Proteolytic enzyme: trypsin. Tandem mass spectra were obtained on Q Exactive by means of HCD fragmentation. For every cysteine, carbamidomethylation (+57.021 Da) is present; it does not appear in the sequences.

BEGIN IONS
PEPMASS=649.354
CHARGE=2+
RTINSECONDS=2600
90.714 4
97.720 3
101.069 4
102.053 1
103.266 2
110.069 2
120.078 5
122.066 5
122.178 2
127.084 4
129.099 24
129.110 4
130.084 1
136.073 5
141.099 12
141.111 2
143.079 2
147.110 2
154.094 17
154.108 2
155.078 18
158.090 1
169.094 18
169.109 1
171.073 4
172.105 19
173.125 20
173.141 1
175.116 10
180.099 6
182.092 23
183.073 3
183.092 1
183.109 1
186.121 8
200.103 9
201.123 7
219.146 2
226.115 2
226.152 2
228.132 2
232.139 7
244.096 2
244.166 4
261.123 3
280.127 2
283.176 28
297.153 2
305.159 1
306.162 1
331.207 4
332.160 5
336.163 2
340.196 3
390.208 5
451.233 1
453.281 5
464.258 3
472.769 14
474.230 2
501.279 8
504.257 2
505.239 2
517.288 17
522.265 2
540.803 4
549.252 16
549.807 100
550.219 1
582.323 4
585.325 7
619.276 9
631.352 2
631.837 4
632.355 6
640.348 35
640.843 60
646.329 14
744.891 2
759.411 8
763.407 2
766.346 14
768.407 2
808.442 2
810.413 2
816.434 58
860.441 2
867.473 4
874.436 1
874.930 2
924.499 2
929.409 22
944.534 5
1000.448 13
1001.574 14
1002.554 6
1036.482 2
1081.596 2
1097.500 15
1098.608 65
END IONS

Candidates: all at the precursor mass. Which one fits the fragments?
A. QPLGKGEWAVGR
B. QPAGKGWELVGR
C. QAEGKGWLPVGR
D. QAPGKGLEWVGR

Best fit: D
Totals of matched b and y ions: 5 for A, 11 for B, 7 for C and 15 for D.

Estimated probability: 0.99
Marked peaks:
175.116  y1
232.139  y2
331.207  y3
517.288  y4
646.329  y5
759.411  y6
816.434  y7
944.534  y8
472.769  y8^2+
501.279  y9^2+
1098.608  y10
549.807  y10^2+
585.325  y11^2+
200.103  b2
297.153  b3
158.090  y1-NH3
540.803  y10-H2O^2+
182.092  b2-H2O
183.073  b2-NH3
280.127  b3-NH3
336.163  b4-H2O
464.258  b5-H2O
522.265  b6-NH3
763.407  b8-H2O
172.105  a2
640.348  p-H2O^2+
640.843  p-NH3^2+
283.176  internal-PGK
340.196  internal-PGKG
453.281  internal-PGKGL
582.323  internal-PGKGLE
102.053  imm E